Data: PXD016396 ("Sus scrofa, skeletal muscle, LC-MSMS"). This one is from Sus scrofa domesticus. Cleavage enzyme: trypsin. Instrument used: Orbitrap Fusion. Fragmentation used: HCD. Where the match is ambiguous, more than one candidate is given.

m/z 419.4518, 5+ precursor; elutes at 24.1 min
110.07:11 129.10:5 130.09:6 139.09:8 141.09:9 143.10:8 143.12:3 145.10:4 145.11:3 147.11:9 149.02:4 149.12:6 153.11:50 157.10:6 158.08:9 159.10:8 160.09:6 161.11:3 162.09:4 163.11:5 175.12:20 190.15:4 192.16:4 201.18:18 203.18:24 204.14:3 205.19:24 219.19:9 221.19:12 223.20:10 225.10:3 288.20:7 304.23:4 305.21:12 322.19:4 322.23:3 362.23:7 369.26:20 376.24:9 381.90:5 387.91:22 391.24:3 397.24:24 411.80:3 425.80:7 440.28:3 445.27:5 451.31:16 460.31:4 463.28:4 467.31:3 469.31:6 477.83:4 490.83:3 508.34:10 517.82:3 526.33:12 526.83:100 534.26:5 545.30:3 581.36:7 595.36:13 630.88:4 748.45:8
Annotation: 110.07 is imm(H) | 305.21 is tag ion | 369.26 is b1 2+ | 397.24 is b5 3+ | 425.80 is b2 2+ | 451.31 is y1 | 460.31 is b3-H2O 2+ | 469.31 is b3 2+ | 508.34 is y2 | 517.82 is b4-H2O 2+ | 526.83 is b4 2+ | 595.36 is b5 2+ | 630.88 is b6 2+
Rank 1: (+304.21)-K(+304.21)LSDHAVEPGK(+304.21) (0.99)
Mods: an iTRAQ 8-plex tag on the N-terminus, an iTRAQ 8-plex tag on K1 and an iTRAQ 8-plex tag on K11; Explained intensity: 36%; Bond coverage: 8 of 10; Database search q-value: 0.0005; Precursor neutral mass: 2092.223 Da; Residues the ladder does not order: V7-P9